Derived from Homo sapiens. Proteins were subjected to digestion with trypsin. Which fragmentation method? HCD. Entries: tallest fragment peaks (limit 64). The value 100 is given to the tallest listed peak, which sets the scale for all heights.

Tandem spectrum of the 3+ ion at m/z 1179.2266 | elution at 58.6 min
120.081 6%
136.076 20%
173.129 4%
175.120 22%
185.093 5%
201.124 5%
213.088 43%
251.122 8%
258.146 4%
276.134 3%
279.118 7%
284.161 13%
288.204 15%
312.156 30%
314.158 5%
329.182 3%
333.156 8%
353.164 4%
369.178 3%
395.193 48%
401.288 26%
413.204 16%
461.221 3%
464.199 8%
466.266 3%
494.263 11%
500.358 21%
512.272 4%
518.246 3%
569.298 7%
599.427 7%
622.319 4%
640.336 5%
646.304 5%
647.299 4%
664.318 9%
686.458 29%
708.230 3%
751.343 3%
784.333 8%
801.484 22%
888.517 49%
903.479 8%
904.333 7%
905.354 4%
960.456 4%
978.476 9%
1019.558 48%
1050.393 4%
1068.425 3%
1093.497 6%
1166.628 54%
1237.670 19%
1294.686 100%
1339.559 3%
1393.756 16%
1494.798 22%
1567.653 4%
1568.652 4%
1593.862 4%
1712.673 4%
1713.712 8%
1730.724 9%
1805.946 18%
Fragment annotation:
120.081 imm(F)
136.076 imm(Y)
173.129 SI-CO internal
175.120 y1
185.093 PD-CO internal
201.124 SI internal
213.088 PD internal
251.122 a2
258.146 ISG internal
276.134 GAF internal
279.118 b2
288.204 y2
312.156 PDV internal
329.182 QSI internal
333.156 FGQ internal
401.288 y3
413.204 PDVT internal
464.199 b4
500.358 y4
512.272 PDVTV internal
569.298 PDVTVG internal
599.427 y5
646.304 b6-H2O
664.318 b6
686.458 y6
751.343 b7
801.484 y7
888.517 y8
903.479 y17^2+
960.456 b10-H2O
978.476 b10
1019.558 y9
1093.497 b11
1166.628 y10
1237.670 y11
1294.686 y12
1339.559 b13
1393.756 y13
1494.798 y14
1567.653 b16
1568.652 b16 isotope
1593.862 y15
1730.724 b17
1805.946 y17
Possible identities:
1. MFGQSISGGIDMDGNGYPDVTVGAFMSDSVVLLR (near certain)
Modifications: none
Theoretical neutral mass: 3534.6469 Da
Mass error: +3.1 ppm